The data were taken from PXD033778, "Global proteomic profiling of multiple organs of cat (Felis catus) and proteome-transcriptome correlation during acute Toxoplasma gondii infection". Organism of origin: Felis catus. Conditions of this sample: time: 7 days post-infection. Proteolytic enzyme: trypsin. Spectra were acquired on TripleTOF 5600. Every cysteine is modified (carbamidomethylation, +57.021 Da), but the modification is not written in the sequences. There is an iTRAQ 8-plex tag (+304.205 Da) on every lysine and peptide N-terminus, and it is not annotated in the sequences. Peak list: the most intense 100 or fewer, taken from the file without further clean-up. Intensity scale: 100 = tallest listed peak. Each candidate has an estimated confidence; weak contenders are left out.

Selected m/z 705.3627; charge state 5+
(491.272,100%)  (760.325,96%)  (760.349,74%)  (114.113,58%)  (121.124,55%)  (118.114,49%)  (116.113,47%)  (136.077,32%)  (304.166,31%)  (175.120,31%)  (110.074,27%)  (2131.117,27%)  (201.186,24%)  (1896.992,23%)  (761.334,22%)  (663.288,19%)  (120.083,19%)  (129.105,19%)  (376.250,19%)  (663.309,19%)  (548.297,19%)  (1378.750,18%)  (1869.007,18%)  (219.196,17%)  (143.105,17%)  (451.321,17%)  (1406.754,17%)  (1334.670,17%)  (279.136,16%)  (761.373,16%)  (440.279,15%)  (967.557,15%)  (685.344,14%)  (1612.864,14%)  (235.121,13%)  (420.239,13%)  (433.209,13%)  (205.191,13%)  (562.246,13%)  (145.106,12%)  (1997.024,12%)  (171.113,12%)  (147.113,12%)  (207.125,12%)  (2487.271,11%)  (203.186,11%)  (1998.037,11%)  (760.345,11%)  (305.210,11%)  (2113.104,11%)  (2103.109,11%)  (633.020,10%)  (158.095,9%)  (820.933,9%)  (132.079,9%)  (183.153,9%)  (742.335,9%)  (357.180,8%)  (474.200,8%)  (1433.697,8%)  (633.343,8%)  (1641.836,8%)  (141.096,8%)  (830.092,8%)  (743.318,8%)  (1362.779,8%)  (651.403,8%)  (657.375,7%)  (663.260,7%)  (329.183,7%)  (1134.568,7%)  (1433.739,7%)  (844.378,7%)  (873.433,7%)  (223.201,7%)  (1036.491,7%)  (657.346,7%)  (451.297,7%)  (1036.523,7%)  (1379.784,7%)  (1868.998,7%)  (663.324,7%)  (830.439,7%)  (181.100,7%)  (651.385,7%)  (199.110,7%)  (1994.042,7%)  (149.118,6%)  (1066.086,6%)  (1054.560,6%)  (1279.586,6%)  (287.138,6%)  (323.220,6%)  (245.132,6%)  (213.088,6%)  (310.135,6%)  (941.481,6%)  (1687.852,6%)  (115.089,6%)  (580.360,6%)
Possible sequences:
1. ADFREPNAEVPRPIPHIGADYIPTEEER [0.99]
Chemical formula: C149[13C]7H240N43[15N]O49
Precursor mass error: -2.1 ppm
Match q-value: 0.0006
Organism: Felis catus
Matched peaks: 110.074 -> immonium H, 114.113 -> reporter ion, 116.113 -> reporter ion, 118.114 -> reporter ion, 136.077 -> immonium Y, 158.095 -> y1-NH3+, 171.113 -> int IG, 175.120 -> y1+, 199.110 -> int PT, 207.125 -> int PH-CO, 235.121 -> int PH, 287.138 -> y2-NH3+, 304.166 -> y2+, 305.210 -> tag ion, 357.180 -> int IGAD, 376.250 -> b1+, 433.209 -> y3+, 491.272 -> b2+, 562.246 -> y4+, 633.020 -> b14+++, 663.288 -> y5+, 742.335 -> y6-H2O+, 743.318 -> y6-NH3+, 760.349 -> y6+, 873.433 -> y7+, 1036.491 -> y8+, 1036.523 -> y18-H2O++, 1066.086 -> b16++, 1134.568 -> b7+, 1279.586 -> y11+, 1334.670 -> b9+, 1433.739 -> b10+, 1896.992 -> b14+, 1994.042 -> b15+, 2113.104 -> b16-H2O+, 2131.117 -> b16+, 2487.271 -> b20+